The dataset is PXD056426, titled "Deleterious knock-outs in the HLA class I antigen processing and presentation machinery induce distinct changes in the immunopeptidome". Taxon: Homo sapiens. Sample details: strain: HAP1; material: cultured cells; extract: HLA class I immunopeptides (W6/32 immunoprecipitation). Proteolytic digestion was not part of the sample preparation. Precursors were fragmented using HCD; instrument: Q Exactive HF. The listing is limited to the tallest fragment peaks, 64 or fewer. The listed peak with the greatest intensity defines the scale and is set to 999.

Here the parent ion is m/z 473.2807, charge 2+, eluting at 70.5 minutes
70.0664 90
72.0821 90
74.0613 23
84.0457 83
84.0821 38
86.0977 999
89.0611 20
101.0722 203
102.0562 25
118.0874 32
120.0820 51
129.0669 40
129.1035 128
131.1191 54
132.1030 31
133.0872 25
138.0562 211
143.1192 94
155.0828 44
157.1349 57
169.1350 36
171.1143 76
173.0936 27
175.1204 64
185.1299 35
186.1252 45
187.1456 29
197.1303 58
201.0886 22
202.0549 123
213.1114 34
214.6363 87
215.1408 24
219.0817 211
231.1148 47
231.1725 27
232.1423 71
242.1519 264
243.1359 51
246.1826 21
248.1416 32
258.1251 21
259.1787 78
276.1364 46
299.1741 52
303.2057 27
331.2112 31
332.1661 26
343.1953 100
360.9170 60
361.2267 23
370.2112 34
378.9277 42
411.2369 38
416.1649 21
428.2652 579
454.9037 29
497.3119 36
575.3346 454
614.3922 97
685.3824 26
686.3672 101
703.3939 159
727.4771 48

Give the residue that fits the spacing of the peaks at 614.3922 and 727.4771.
The spacing of 113.0849 matches leucine or isoleucine (L/I), whose residue mass is 113.0841.

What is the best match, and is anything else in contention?
  AM[Oxidation]LPTLGKV - confident, 99%

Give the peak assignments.
70.07: Imm-P
72.08: Imm-V
74.06: Imm-T
84.08: Imm-K-NH3
86.10: Imm-L/I
118.09: y1
155.08: b2-CH4SO
219.08: b2
246.18: y2
303.21: y3
332.17: b3
497.31: internal PTLGK
614.39: y6
727.48: y7

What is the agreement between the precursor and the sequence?
Compared with the calculated m/z (473.2755), the error amounts to +10.9 ppm.

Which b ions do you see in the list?
b2 and b3.

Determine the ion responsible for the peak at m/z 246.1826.
The annotation at m/z 246.1826 is y2, which stands for the last 2 residues (KV), charge 1+.